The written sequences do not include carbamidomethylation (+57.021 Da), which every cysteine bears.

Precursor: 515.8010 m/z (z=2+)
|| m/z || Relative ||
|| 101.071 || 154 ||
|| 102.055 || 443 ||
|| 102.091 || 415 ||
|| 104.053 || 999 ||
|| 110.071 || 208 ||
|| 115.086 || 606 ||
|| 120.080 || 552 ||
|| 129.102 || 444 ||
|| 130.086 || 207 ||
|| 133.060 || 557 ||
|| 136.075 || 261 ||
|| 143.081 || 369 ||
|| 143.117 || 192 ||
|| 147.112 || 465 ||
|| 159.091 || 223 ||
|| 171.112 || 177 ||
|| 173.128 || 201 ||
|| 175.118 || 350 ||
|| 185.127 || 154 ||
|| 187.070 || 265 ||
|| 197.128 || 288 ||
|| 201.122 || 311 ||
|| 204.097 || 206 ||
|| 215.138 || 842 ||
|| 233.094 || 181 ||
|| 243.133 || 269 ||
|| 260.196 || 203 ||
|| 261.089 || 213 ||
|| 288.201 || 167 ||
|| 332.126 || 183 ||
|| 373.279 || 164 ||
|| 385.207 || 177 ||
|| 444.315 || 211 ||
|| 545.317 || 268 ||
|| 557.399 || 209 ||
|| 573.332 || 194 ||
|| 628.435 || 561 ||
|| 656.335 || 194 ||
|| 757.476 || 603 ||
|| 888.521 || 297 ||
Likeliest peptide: AAMEAIALLK
ID confidence: 99%
Other contenders: none
Modified residues: none; Precursor error: -1.8 ppm; Explained intensity: 47%; Protein: Cytosol aminopeptidase (LOC116296827, A0A6P8I6X4); Position in protein: 329-338; Stretches of unproven order: none
Peak labels:
y(1) 147.11
y(2) 260.20
y(3) 373.28
y(4) 444.32
y(5) 557.40
y(6) 628.44
y(7) 757.48
y(8) 888.52
b(2) 143.08
y(1)-H2O 129.10
y(1)-NH3 130.09
a(2) 115.09
int AME 332.13
int EAIA 385.21
imm(E) 102.06
imm(M) 104.05

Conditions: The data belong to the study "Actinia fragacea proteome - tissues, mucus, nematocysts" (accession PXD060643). This one is from Actinia fragacea. Sample conditions: extract: SDT buffer protein extract, trypsin digest. Protein cleavage by trypsin. Run on Q Exactive HF, fragmented with HCD.